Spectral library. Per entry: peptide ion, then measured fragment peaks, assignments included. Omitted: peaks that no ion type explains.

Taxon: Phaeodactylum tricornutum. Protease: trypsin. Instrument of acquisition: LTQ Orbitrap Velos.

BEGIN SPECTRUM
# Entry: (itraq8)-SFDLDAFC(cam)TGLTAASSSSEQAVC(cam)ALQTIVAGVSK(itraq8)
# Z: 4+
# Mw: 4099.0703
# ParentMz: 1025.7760
133.042 <8> "imm. C(cam)"
305.210 <5> "tag ion"
451.315 <35> "y1"
538.348 <64> "y2"
637.414 <19> "y3"
654.344 <6> "b3"
694.437 <100> "y4"
765.474 <60> "y5"
864.542 <62> "y6"
882.455 <10> "b5"
953.483 <27> "b6"
977.625 <18> "y7"
1076.568 <5> "y18²⁺"
1078.671 <24> "y8"
1100.557 <35> "b7"
1206.730 <17> "y9"
1260.576 <18> "b8"
1319.812 <6> "y10"
1390.842 <5> "y11"
1418.652 <15> "b10"
1531.732 <22> "b11"
1550.883 <14> "y12"
END SPECTRUM
Confidence: 99%

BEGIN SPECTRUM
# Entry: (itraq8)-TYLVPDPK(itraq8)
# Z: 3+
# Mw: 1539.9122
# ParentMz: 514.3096
136.076 <53> "imm. Y"
185.092 <16> "int PD-CO"
213.087 <26> "int PD"
274.687 <50> "y2²⁺"
305.209 <11> "tag ion"
380.727 <12> "y4²⁺"
406.257 <13> "b1"
451.316 <25> "y1"
541.321 <7> "a2"
548.367 <100> "y2"
551.309 <8> "b2-H2O"
569.320 <59> "b2"
654.409 <13> "a3"
663.394 <7> "y3"
682.404 <73> "b3"
753.473 <3> "a4"
760.446 <22> "y4"
781.471 <21> "b4"
END SPECTRUM
Confidence: 99%

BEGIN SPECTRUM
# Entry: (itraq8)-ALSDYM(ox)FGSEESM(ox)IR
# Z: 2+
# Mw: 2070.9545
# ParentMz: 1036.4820
112.087 <4> "imm. R-NH3"
136.075 <5> "imm. Y"
175.119 <28> "y1"
271.177 <6> "y2-NH3"
288.203 <10> "y2"
305.211 <11> "tag ion"
348.254 <8> "a1"
371.237 <4> "y3-CH4SO"
376.247 <100> "b1"
458.273 <16> "y4-CH4SO"
461.336 <11> "a2"
489.330 <26> "b2"
522.271 <3> "y4"
558.353 <3> "b3-H2O"
576.362 <9> "b3"
587.312 <7> "y5-CH4SO"
691.391 <39> "b4"
716.359 <4> "y6-CH4SO"
803.392 <5> "y7-CH4SO"
826.458 <16> "a5"
854.454 <7> "b5"
860.406 <14> "y8-CH4SO"
937.491 <10> "b6-CH4SO"
1001.481 <5> "b6"
1007.478 <14> "y9-CH4SO"
1154.509 <4> "y10-CH4SO"
1519.628 <5> "y13-CH4SO"
END SPECTRUM
Confidence: 99%

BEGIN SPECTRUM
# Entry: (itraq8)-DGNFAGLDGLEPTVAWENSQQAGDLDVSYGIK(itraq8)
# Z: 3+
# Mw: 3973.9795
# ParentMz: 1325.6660
159.092 <11> "imm. W"
257.124 <4> "int QQ"
369.214 <10> "int PTVA"
420.235 <12> "b1"
451.317 <42> "y1"
564.396 <6> "y2"
591.299 <9> "b3"
621.420 <34> "y3"
738.363 <10> "b4"
784.482 <18> "y4"
809.410 <21> "b5"
866.425 <9> "b6"
871.518 <37> "y5"
951.516 <4> "a7"
970.583 <15> "y6"
979.507 <16> "b7"
1085.610 <17> "y7"
1094.542 <33> "b8"
1151.557 <23> "b9"
1198.696 <13> "y8"
1264.638 <34> "b10"
1291.651 <4> "y21²⁺"
1313.709 <5> "y9"
1370.745 <27> "y10"
1376.672 <7> "b11-NH3"
1393.689 <100> "b11"
1441.784 <19> "y11"
1552.807 <6> "y12-NH3"
1591.764 <6> "b13"
1672.822 <4> "b14-H2O"
1690.866 <12> "b14"
1761.884 <16> "b15"
END SPECTRUM
Confidence: 99%

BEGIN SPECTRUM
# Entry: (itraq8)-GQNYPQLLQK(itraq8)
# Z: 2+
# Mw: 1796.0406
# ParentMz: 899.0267
101.071 <9> "imm. Q"
136.076 <13> "imm. Y"
198.124 <6> "int PQ-CO"
226.119 <38> "int PQ"
305.209 <20> "tag ion"
339.202 <26> "int PQL"
362.231 <42> "b1"
451.316 <42> "y1"
452.282 <10> "int PQLL"
462.295 <16> "a2"
490.290 <40> "b2"
562.346 <12> "y2-NH3"
576.338 <17> "a3"
579.373 <18> "y2"
604.333 <100> "b3"
692.459 <16> "y3"
739.401 <63> "a4"
767.395 <75> "b4"
805.544 <10> "y4"
975.491 <5> "b6-NH3"
992.506 <36> "b6"
1030.656 <22> "y6"
1077.595 <7> "a7"
1105.587 <20> "b7"
1218.680 <10> "b8"
END SPECTRUM
Confidence: 99%